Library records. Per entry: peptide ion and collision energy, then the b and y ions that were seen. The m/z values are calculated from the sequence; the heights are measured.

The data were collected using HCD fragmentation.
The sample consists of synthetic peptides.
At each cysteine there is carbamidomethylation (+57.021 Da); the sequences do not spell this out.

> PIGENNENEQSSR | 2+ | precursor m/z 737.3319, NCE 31
- peak(175.12, 4) (y1+)
- peak(211.14, 24) (b2+)
- peak(262.15, 6) (y2+)
- peak(268.17, 11) (b3+)
- peak(349.18, 12) (y3+)
- peak(397.21, 13) (b4+)
- peak(477.24, 14) (y4+)
- peak(511.25, 4) (b5+)
- peak(539.23, 2) (y9++)
- peak(606.28, 8) (y5+)
- peak(625.29, 2) (b6+)
- peak(632.26, 3) (y11++)
- peak(688.81, 9) (y12++)
- peak(720.33, 25) (y6+)
- peak(754.34, 2) (b7+)
- peak(849.37, 16) (y7+)
- peak(963.41, 17) (y8+)
- peak(997.42, 2) (b9+)
- peak(1077.46, 30) (y9+)
- peak(1125.48, 1) (b10+)
- peak(1206.50, 9) (y10+)
- peak(1263.52, 100) (y11+)
- peak(1376.60, 11) (y12+)

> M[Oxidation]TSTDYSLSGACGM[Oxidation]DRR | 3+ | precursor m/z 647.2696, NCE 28
- peak(166.11, 16) (y2++)
- peak(175.12, 5) (y1+)
- peak(249.09, 37) (b2+)
- peak(331.22, 13) (y2+)
- peak(336.12, 4) (b3+)
- peak(469.70, 6) (y8++)
- peak(513.22, 13) (y9++)
- peak(569.76, 13) (y10++)
- peak(613.27, 40) (y11++)
- peak(694.81, 44) (y12++)
- peak(752.32, 32) (y13++)
- peak(802.84, 47) (y14++)
- peak(846.36, 100) (y15++)
- peak(896.88, 22) (y16++)

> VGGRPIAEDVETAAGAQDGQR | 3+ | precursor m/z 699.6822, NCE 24
- peak(157.10, 1) (b2+)
- peak(303.18, 1) (y2+)
- peak(337.66, 1) (y6++)
- peak(360.20, 10) (y3+)
- peak(366.18, 1) (y7++)
- peak(370.22, 1) (b4+)
- peak(401.69, 9) (y8++)
- peak(437.21, 5) (y9++)
- peak(448.24, 14) (b9++)
- peak(475.23, 10) (y4+)
- peak(487.74, 7) (y10++)
- peak(497.77, 11) (b10++)
- peak(552.26, 1) (y11++)
- peak(562.29, 19) (b11++)
- peak(580.36, 2) (b6+)
- peak(601.79, 1) (y12++)
- peak(603.28, 20) (y5+)
- peak(612.81, 24) (b12++)
- peak(648.33, 18) (b13++)
- peak(651.39, 3) (b7+)
- peak(674.32, 23) (y6+)
- peak(683.85, 16) (b14++)
- peak(712.36, 10) (b15++)
- peak(731.34, 100) (y7+)
- peak(747.88, 4) (b16++)
- peak(780.44, 5) (b8+)
- peak(802.38, 64) (y8+)
- peak(811.91, 1) (b17++)
- peak(869.42, 1) (b18++)
- peak(873.42, 20) (y9+)
- peak(895.46, 19) (b9+)
- peak(974.47, 15) (y10+)
- peak(994.53, 14) (b10+)
- peak(1103.51, 6) (y11+)
- peak(1123.57, 12) (b11+)
- peak(1224.62, 3) (b12+)
- peak(1295.66, 3) (b13+)
- peak(1366.70, 2) (b14+)
- peak(1494.75, 1) (b16+)

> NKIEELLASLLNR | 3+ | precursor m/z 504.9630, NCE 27
- peak(175.12, 3) (y1+)
- peak(201.63, 1) (y3++)
- peak(243.14, 4) (b4++)
- peak(243.15, 4) (b2+)
- peak(258.17, 6) (y4++)
- peak(289.16, 14) (y2+)
- peak(301.68, 5) (y5++)
- peak(307.66, 2) (b5++)
- peak(337.20, 7) (y6++)
- peak(356.23, 5) (b3+)
- peak(364.20, 9) (b6++)
- peak(393.75, 2) (y7++)
- peak(402.25, 65) (y3+)
- peak(420.74, 12) (b7++)
- peak(456.26, 6) (b8++)
- peak(485.27, 7) (b4+)
- peak(499.78, 3) (b9++)
- peak(515.33, 32) (y4+)
- peak(602.36, 91) (y5+)
- peak(614.31, 33) (b5+)
- peak(673.40, 98) (y6+)
- peak(727.40, 100) (b6+)
- peak(786.48, 12) (y7+)
- peak(840.48, 31) (b7+)
- peak(911.52, 7) (b8+)
- peak(998.55, 6) (b9+)
- peak(1111.64, 1) (b10+)

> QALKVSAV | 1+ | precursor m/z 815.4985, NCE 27
- peak(200.10, 26) (b2+)
- peak(313.19, 67) (b3+)
- peak(441.28, 41) (b4+)
- peak(503.32, 35) (y5+)
- peak(540.35, 100) (b5+)
- peak(616.40, 22) (y6+)
- peak(627.38, 39) (b6+)
- peak(698.42, 45) (b7+)

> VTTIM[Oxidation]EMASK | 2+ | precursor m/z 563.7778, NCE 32
- peak(147.11, 20) (y1+)
- peak(201.12, 51) (b2+)
- peak(234.14, 20) (y2+)
- peak(302.17, 5) (b3+)
- peak(305.18, 19) (y3+)
- peak(356.65, 5) (y6++)
- peak(413.20, 22) (y7++)
- peak(436.22, 21) (y4+)
- peak(463.72, 8) (y8++)
- peak(514.24, 8) (y9++)
- peak(565.27, 31) (y5+)
- peak(712.30, 100) (y6+)
- peak(825.38, 47) (y7+)
- peak(893.41, 6) (b8+)
- peak(926.43, 77) (y8+)
- peak(1027.48, 28) (y9+)

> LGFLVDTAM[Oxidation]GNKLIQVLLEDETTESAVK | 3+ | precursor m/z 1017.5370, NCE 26
- peak(147.11, 30) (y1+)
- peak(171.11, 6) (b2+)
- peak(246.18, 15) (y2+)
- peak(317.22, 13) (y3+)
- peak(318.18, 64) (b3+)
- peak(404.25, 31) (y4+)
- peak(431.27, 37) (b4+)
- peak(530.33, 33) (b5+)
- peak(533.29, 13) (y5+)
- peak(632.32, 12) (b12++)
- peak(634.34, 21) (y6+)
- peak(645.36, 16) (b6+)
- peak(688.87, 25) (b13++)
- peak(735.39, 21) (y7+)
- peak(781.40, 24) (y14++)
- peak(809.44, 41) (b15++)
- peak(817.45, 12) (b8+)
- peak(858.97, 49) (b16++)
- peak(864.43, 25) (y8+)
- peak(915.51, 24) (b17++)
- peak(964.48, 11) (b9+)
- peak(979.46, 69) (y9+)
- peak(1108.50, 100) (y10+)
- peak(1203.63, 18) (y22++)
- peak(1221.58, 97) (y11+)
- peak(1261.14, 18) (y23++)
- peak(1334.67, 50) (y12+)
- peak(1433.74, 22) (y13+)
- peak(1489.81, 18) (b14+)

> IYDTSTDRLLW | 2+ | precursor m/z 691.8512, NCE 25
- peak(205.10, 37) (y1+)
- peak(277.15, 32) (b2+)
- peak(318.18, 14) (y2+)
- peak(392.18, 17) (b3+)
- peak(431.27, 1) (y3+)
- peak(476.72, 6) (b8++)
- peak(493.23, 8) (b4+)
- peak(496.26, 1) (y8++)
- peak(533.26, 15) (b9++)
- peak(553.78, 1) (y9++)
- peak(580.26, 1) (b5+)
- peak(587.37, 4) (y4+)
- peak(589.81, 7) (b10++)
- peak(635.31, 6) (y10++)
- peak(681.31, 1) (b6+)
- peak(702.39, 7) (y5+)
- peak(796.34, 1) (b7+)
- peak(803.44, 18) (y6+)
- peak(890.47, 29) (y7+)
- peak(952.44, 10) (b8+)
- peak(991.52, 30) (y8+)
- peak(1065.52, 34) (b9+)
- peak(1106.55, 100) (y9+)
- peak(1178.61, 54) (b10+)
- peak(1269.61, 21) (y10+)

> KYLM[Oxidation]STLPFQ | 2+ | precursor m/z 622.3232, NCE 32
- peak(147.08, 100) (y1+)
- peak(292.17, 1) (b2+)
- peak(294.14, 45) (y2+)
- peak(370.69, 2) (b6++)
- peak(391.20, 93) (y3+)
- peak(405.25, 5) (b3+)
- peak(475.75, 2) (b8++)
- peak(504.28, 6) (y4+)
- peak(552.29, 6) (b4+)
- peak(639.32, 3) (b5+)
- peak(740.36, 15) (b6+)
- peak(853.45, 87) (b7+)
- peak(950.50, 5) (b8+)
- peak(1097.57, 17) (b9+)